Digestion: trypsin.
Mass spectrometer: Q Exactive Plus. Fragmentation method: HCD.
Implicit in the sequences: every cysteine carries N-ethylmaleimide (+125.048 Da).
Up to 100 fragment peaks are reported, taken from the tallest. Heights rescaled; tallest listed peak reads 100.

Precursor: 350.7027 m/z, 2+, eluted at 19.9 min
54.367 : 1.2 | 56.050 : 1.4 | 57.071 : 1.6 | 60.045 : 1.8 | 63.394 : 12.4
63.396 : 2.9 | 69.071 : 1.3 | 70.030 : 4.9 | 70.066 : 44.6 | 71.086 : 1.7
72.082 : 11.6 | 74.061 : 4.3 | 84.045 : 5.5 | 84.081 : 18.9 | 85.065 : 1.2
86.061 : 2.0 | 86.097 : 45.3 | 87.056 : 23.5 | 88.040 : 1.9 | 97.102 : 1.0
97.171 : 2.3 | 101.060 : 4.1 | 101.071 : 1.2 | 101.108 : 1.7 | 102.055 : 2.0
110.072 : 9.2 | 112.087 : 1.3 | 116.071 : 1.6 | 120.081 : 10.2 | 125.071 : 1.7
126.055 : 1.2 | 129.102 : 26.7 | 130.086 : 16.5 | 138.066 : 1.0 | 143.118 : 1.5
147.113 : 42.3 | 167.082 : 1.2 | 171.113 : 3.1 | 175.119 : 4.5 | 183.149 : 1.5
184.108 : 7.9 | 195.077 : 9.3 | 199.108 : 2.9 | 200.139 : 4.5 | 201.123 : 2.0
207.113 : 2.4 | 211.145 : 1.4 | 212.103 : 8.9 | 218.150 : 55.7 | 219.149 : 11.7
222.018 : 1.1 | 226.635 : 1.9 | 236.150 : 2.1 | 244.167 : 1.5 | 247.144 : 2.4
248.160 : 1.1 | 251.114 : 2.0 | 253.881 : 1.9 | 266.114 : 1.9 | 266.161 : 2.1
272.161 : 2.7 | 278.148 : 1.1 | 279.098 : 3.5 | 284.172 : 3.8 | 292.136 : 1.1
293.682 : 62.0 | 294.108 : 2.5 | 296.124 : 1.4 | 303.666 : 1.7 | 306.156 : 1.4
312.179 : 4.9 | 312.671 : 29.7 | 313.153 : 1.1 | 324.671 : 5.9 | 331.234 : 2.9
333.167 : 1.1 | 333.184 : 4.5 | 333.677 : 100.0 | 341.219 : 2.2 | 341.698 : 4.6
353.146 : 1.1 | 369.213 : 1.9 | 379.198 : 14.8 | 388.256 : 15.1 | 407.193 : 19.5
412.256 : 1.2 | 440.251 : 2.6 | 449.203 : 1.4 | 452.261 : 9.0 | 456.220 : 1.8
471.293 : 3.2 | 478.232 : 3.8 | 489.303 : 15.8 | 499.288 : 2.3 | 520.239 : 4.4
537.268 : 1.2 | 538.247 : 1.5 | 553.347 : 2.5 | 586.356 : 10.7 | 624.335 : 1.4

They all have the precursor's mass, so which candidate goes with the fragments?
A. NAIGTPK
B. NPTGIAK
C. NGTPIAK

NPTGIAK, labeled B. Counting the matched b and y ions gives 4 for A, 9 for B and 5 for C.

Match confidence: 99%
What each peak is: 147.113 is y1 | 218.150 is y2 | 331.234 is y3 | 388.256 is y4 | 489.303 is y5 | 586.356 is y6 | 293.682 is y6^2 | 212.103 is b2 | 313.153 is b3 | 129.102 is y1-H2O | 130.086 is y1-NH3 | 200.139 is y2-H2O | 201.123 is y2-NH3 | 471.293 is y5-H2O | 236.150 is y5-H2O^2 | 195.077 is b2-NH3 | 296.124 is b3-NH3 | 353.146 is b4-NH3 | 537.268 is b6-NH3 | 87.056 is a1 | 184.108 is a2 | 341.698 is precursor-H2O^2 | 143.118 is int(GI-CO) | 171.113 is int(GI) | 199.108 is int(PT) | 272.161 is int(TGI) | 369.213 is int(PTGI) | 440.251 is int(PTGIA) | 70.066 is P immonium | 74.061 is T immonium | 84.081 is K-NH3 immonium | 86.097 is L/I immonium | 101.108 is K immonium